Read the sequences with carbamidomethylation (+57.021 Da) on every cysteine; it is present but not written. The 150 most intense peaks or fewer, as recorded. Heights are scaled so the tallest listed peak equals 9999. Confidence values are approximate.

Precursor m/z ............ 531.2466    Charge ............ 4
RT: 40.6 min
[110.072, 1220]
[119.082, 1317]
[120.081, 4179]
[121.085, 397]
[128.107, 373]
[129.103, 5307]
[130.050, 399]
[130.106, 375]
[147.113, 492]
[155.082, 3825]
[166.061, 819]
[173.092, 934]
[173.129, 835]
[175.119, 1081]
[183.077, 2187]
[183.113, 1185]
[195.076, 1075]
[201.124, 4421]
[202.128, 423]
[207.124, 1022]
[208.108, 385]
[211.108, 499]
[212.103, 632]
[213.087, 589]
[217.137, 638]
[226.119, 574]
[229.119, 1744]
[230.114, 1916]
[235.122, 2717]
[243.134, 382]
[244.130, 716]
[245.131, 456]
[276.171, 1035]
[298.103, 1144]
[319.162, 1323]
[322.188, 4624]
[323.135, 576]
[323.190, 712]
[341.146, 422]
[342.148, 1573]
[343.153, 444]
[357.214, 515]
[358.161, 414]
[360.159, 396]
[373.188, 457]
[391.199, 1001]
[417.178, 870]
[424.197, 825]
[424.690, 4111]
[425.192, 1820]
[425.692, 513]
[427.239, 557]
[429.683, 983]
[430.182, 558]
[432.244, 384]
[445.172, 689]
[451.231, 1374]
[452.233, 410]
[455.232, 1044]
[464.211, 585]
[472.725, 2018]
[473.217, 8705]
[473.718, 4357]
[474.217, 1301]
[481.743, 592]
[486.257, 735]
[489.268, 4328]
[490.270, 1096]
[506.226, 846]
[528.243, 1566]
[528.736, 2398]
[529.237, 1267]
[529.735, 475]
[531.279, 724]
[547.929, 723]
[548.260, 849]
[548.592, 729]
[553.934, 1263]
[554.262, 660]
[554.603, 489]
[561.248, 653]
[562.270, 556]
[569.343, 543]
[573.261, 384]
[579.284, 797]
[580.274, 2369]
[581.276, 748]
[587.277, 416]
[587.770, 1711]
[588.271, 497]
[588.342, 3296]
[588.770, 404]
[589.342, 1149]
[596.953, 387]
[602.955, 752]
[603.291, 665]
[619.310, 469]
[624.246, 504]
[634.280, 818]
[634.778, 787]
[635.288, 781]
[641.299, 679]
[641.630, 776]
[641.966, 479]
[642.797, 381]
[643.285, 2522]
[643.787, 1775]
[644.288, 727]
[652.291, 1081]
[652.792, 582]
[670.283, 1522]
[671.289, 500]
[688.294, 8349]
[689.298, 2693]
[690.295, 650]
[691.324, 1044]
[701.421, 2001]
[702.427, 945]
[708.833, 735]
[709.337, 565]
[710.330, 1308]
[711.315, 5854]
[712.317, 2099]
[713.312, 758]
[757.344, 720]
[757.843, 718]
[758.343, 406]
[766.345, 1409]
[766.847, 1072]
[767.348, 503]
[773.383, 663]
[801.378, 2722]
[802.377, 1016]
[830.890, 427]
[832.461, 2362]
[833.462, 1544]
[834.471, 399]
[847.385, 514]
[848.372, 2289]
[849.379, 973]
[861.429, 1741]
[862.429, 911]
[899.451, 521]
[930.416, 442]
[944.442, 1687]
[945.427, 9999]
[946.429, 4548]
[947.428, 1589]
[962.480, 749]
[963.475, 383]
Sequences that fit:
#1 EADFKDLETQPHMQ[Deamidated]EFR [0.98]
PTMs: deamidation on Q14; Mass error: +4.7 ppm; Intensity explained: 63%; Backbone bonds with an ion: 14 of 16; Organism: Homo sapiens; Precursor neutral mass: 2120.957 Da
Assigned peaks:
945.427  y7
473.217  y7^2
688.294  b6-H2O
711.315  y5
322.188  y2
946.429  y7+i
201.124  int. DL-CO
473.718  y7^2+i
120.081  imm(F)
424.690  y6^2
801.378  b7-H2O
689.298  b6-H2O+i
643.285  y10-H2O^2
528.736  y8-NH3^2
580.274  y4
848.372  y6
183.077  b2-H2O
712.317  y5+i
230.114  int. TQ
425.192  y6^2+i
643.787  y10-H2O^2+i
229.119  int. DL
587.770  y9^2
947.428  y7+2i
528.243  y8-H2O^2
766.345  y12^2
451.231  y3
474.217  y7^2+2i
529.237  y8-NH3^2+i
553.934  y13^3
110.072  imm(H)
298.103  b3-H2O
175.119  y1
652.291  y10^2
766.847  y12^2+i
276.171  int. FK
802.377  b7-H2O+i
391.199  int. DFK
849.379  y6+i
173.092  a2
506.226  int. DFKD
641.630  y15^3+i
602.955  y14^3
581.276  y4+i
486.257  int. KDLE
708.833  y11^2
644.288  y10-H2O^2+2i
757.344  y12-H2O^2
757.843  y12-H2O^2+i
244.130  int. KD
323.190  y2+i
445.172  b4-H2O
641.299  y15^3
603.291  y14^3+i
690.295  b6-H2O+2i
212.103  int. TQ-H2O
464.211  y7-H2O^2
652.792  y10^2+i
226.119  y3^2
709.337  y11^2+i
357.214  int. KDL
425.692  y6^2+2i
624.246  int. PHMQ[Deamidated]E
767.348  y12^2+2i
588.271  y9^2+i
641.966  y15^3+2i
529.735  y8-NH3^2+2i
930.416  b8-H2O
202.128  int. DL-CO+i
358.161  int. DLE
452.233  y3+i
758.343  y12-H2O^2+2i
588.770  y9^2+2i
121.085  imm(F)+i
243.134  int. LE

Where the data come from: The biological source of the sample is Homo sapiens. The protease used was trypsin. Fragmentation was done with HCD.